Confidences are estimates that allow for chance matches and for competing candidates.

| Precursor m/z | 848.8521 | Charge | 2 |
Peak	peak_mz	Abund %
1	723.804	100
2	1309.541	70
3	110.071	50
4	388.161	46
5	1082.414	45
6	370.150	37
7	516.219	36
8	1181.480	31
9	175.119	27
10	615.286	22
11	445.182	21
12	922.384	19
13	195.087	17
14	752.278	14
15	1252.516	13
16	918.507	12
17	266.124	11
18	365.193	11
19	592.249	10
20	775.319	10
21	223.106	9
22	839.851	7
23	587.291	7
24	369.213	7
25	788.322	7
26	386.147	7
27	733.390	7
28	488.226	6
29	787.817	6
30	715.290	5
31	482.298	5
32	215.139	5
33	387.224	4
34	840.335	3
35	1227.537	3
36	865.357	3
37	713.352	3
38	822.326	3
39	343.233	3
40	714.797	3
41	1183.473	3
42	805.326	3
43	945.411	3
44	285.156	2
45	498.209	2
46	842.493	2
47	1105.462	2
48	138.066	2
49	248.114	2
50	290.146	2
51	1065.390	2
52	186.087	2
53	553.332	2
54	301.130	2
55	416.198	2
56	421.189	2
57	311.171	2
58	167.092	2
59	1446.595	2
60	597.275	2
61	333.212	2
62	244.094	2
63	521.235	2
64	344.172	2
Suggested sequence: SYHGAVC[Carbamidomethyl]GLC[Carbamidomethyl]GNMDR, 99%
Bonds covered: 13 of 14
Protein match: IgGFc-binding protein (FCGBP, Q9Y6R7)
Taxon: Homo sapiens
Precursor neutral mass: 1695.690 Da
Stretches of unproven order: G11-N12
Interpreted peaks: 175.119 is y1, 290.146 is y2, 421.189 is y3, 592.249 is y5, 752.278 is y6, 865.357 is y7, 922.384 is y8, 1082.414 is y9, 1181.480 is y10, 1252.516 is y11, 1309.541 is y12, 1446.595 is y13, 723.804 is y13++, 805.326 is y14++, 388.161 is b3, 445.182 is b4, 516.219 is b5, 615.286 is b6, 775.319 is b7, 945.411 is b9, 1105.462 is b10, 1065.390 is y9-NH3, 714.797 is y13-H2O++, 715.290 is y13-NH3++, 370.150 is b3-H2O, 498.209 is b5-H2O, 597.275 is b6-H2O, 223.106 is a2, 488.226 is a5, 587.291 is a6, 839.851 is p-H2O++, 840.335 is p-NH3++, 167.092 is internal HG-CO, 195.087 is internal HG, 266.124 is internal HGA, 301.130 is internal YH, 365.193 is internal HGAV, 110.071 is H immonium

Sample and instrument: Organism: Homo sapiens. Sample conditions: material: colorectal tissue, microdissected cells (FFPE); clinical group: normal mucosa. Ion dissociation was performed by HCD.